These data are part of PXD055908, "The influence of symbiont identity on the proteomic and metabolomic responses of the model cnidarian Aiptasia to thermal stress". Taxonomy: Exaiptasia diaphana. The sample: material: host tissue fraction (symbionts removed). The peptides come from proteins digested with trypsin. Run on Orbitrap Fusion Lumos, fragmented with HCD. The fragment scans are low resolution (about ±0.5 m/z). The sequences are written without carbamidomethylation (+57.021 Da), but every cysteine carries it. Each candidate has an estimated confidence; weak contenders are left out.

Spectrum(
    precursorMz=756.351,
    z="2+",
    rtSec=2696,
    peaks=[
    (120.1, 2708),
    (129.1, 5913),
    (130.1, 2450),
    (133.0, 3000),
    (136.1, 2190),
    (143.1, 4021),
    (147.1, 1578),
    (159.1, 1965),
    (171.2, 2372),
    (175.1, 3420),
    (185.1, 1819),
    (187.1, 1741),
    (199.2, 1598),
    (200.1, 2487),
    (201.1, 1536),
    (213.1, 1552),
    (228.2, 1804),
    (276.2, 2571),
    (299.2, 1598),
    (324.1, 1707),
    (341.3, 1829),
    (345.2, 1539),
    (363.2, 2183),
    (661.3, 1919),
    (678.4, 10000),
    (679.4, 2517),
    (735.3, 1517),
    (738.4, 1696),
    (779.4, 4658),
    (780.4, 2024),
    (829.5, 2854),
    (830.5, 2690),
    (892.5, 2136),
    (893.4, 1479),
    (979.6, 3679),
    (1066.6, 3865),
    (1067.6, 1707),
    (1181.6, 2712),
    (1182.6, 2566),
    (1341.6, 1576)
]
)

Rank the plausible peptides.
AVCDSSLTPGWYR [0.99]

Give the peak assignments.
678.4: y5; 779.4: y6; 143.1: a2; 1066.6: y9; 979.6: y8; 175.1: y1; 1181.6: y10; 679.4: y5 isotope; 171.2: b2; 136.1: imm. Y; 892.5: y7; 780.4: y6 isotope; 159.1: imm. W; 661.3: y5-NH3; 1067.6: y9 isotope; 1341.6: y11; 893.4: y7 isotope

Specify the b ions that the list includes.
b2.